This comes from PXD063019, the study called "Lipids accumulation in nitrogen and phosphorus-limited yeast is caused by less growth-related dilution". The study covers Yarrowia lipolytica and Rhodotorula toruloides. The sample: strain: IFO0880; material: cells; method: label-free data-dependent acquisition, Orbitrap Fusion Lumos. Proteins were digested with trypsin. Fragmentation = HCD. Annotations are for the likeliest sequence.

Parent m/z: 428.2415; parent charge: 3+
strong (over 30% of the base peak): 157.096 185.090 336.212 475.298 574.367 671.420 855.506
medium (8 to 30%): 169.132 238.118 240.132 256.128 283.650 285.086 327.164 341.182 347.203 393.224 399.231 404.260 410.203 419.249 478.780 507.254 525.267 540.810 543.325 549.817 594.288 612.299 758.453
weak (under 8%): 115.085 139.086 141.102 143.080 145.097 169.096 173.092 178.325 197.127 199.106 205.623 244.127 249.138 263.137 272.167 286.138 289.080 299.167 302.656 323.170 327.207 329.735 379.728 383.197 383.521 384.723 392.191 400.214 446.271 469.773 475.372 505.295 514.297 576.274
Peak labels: 115.085 (internal AA-CO) | 141.102 (internal PA-CO) | 143.080 (internal AA) | 145.097 (internal AT-CO) | 157.096 (a2) | 169.096 (internal PA) | 169.132 (internal PV-CO) | 173.092 (internal AT) | 185.090 (b2) | 197.127 (internal PV) | 199.106 (internal TP) | 238.118 (b3-H2O) | 240.132 (internal PAA) | 244.127 (internal AAT) | 256.128 (b3) | 286.138 (internal TPS) | 327.164 (b4) | 327.207 (y6-H2O++) | 336.212 (y6++) | 341.182 (internal PAAT) | 379.728 (y7++) | 399.231 (y12+++) | 404.260 (y3) | 410.203 (b5-H2O) | 419.249 (y8-H2O++) | 469.773 (y9-H2O++) | 475.298 (y4) | 478.780 (y9++) | 505.295 (y10-H2O++) | 507.254 (b6-H2O) | 514.297 (y10++) | 525.267 (b6) | 540.810 (y11-H2O++) | 549.817 (y11++) | 574.367 (y5) | 594.288 (b7-H2O) | 612.299 (b7) | 671.420 (y6) | 758.453 (y7) | 855.506 (y8)
Suggested sequence: SPAATPSPVATRK (0.99)
Modified residues: none
Monoisotopic mass: 1281.7041 Da
Mass error: -1.1 ppm
Order not fixed by the main ion series: T11-K13